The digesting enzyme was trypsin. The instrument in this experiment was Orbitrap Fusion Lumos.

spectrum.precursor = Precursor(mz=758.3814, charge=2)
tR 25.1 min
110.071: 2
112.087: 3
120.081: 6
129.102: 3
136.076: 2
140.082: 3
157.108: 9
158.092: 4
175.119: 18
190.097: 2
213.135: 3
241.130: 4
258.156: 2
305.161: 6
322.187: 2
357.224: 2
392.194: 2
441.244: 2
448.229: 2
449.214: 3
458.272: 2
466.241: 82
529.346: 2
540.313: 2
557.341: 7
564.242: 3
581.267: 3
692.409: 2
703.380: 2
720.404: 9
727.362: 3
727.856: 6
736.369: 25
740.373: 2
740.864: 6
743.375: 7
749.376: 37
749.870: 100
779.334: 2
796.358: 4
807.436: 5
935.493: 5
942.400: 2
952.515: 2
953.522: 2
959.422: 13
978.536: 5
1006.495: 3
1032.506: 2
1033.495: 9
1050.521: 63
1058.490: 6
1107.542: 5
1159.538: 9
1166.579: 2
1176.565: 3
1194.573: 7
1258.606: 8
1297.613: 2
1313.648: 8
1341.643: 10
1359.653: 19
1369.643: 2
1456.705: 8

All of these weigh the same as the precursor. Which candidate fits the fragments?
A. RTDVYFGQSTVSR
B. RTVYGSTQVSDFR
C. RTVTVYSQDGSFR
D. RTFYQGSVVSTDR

Result: C, RTVTVYSQDGSFR. Counting the matched b and y ions gives 5 for A, 9 for B, 21 for C and 5 for D.

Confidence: firm, 99%
Matched peaks:
- 175.119: y1 +R
- 322.187: y2 +F
- 466.241: y4 +GS
- 581.267: y5 +D
- 796.358: y7 +SQ
- 959.422: y8 +Y
- 1058.490: y9 +V
- 1159.538: y10 +T
- 1258.606: y11 +V
- 1359.653: y12 +T
- 258.156: b2 +RT
- 357.224: b3 +V
- 458.272: b4 +T
- 557.341: b5 +V
- 720.404: b6 +Y
- 807.436: b7 +S
- 935.493: b8 +Q
- 1050.521: b9 +D
- 1107.542: b10 +G
- 1194.573: b11 +S
- 1341.643: b12 +F
- 157.108: y1-H2O
- 158.092: y1-NH3
- 305.161: y2-NH3
- 392.194: y3-NH3
- 448.229: y4-H2O
- 449.214: y4-NH3
- 564.242: y5-NH3
- 779.334: y7-NH3
- 942.400: y8-NH3
- 241.130: b2-NH3
- 441.244: b4-NH3
- 540.313: b5-NH3
- 703.380: b6-NH3
- 1032.506: b9-H2O
- 1033.495: b9-NH3
- 1176.565: b11-H2O
- 529.346: a5
- 692.409: a6
- 1166.579: a11
- 1313.648: a12
- 749.376: precursor-H2O 2+
- 749.870: precursor-NH3 2+
- 112.087: immonium R-NH3
- 120.081: immonium F
- 136.076: immonium Y